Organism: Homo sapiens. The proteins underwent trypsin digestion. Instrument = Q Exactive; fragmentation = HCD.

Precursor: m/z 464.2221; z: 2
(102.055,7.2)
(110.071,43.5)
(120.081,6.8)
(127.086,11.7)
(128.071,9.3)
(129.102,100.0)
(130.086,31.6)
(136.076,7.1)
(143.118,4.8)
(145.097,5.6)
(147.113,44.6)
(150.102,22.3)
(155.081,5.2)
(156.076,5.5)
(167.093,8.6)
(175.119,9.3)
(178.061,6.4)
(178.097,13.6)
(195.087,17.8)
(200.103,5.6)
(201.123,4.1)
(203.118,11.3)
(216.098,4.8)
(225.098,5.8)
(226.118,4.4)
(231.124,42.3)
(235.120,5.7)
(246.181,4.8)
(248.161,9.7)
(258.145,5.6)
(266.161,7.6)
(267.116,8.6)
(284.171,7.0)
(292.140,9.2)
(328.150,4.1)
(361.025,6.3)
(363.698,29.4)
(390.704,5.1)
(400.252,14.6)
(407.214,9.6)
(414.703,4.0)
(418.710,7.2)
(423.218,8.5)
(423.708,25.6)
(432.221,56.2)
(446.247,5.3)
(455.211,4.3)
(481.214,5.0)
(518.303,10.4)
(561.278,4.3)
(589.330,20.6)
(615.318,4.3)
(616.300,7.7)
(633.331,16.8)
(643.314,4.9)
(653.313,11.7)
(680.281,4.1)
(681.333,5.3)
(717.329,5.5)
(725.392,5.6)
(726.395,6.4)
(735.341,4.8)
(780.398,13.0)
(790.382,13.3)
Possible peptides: {"M(+15.99)FDRNTK": "99%"}
Mods: oxidation on M1 | Share of listed intensity explained: 40% | Bond coverage: 5 of 6 | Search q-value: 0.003 | Order not shown by the fragments: R4-N5
Fragment assignments: 120.081 imm F, 129.102 y1-H2O+, 130.086 y1-NH3+, 147.113 y1+, 248.161 y2+, 267.116 a2+, 390.704 y6++, 432.221 p-CH4SO++, 455.211 p-H2O++, 518.303 y4+, 615.318 y5-H2O+, 616.300 y5-NH3+, 633.331 y5+, 680.281 b5+, 717.329 b6-CH4SO+, 780.398 y6+